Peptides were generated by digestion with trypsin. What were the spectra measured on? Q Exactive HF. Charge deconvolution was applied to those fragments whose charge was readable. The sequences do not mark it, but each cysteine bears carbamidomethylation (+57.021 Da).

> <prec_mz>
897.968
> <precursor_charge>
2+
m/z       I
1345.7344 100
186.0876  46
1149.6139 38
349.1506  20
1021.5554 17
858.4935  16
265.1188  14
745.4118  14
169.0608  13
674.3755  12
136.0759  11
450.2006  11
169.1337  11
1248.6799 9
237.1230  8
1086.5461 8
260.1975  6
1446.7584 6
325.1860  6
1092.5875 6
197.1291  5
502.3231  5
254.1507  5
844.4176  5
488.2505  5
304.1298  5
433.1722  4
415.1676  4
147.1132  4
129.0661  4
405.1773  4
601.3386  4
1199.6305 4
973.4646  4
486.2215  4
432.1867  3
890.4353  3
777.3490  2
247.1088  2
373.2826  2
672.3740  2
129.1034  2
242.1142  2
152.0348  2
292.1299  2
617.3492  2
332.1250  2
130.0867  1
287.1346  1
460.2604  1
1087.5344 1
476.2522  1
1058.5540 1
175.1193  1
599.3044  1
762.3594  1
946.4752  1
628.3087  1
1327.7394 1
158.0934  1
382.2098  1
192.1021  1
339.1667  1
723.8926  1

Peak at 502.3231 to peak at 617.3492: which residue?
Spacing 115.0261 -> aspartate (D), residue mass 115.0269.

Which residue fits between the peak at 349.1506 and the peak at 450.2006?
Between the peaks lies a gap of 101.0500, matching threonine (T), for which the residue mass is 101.0477.

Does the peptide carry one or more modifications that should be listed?
Nope.

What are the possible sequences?
GQYTPVGAYLAGDEIIK [99%]

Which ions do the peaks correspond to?
1345.7344  y13
186.0876  b2
1149.6139  y11
349.1506  b3
1021.5554  y9
858.4935  y8
265.1188  int. YT
745.4118  y7
169.0608  b2-NH3
674.3755  y6
136.0759  Imm-Y
450.2006  b4
169.1337  int. PV-CO
1248.6799  y12
237.1230  int. YT-CO
260.1975  y2
325.1860  int. PVGA
1092.5875  y10
197.1291  int. PV
502.3231  y4
254.1507  int. PVG
488.2505  int. PVGAY
433.1722  b4-NH3
147.1132  y1
129.0661  int. GA
601.3386  int. PVGAYL
432.1867  b4-H2O
247.1088  int. YT-H2O
373.2826  y3
129.1034  y1-H2O
292.1299  int. QY
617.3492  y5
332.1250  b3-NH3
130.0867  y1-NH3
628.3087  b6-H2O
1327.7394  y13-H2O
158.0934  a2
723.8926  y14++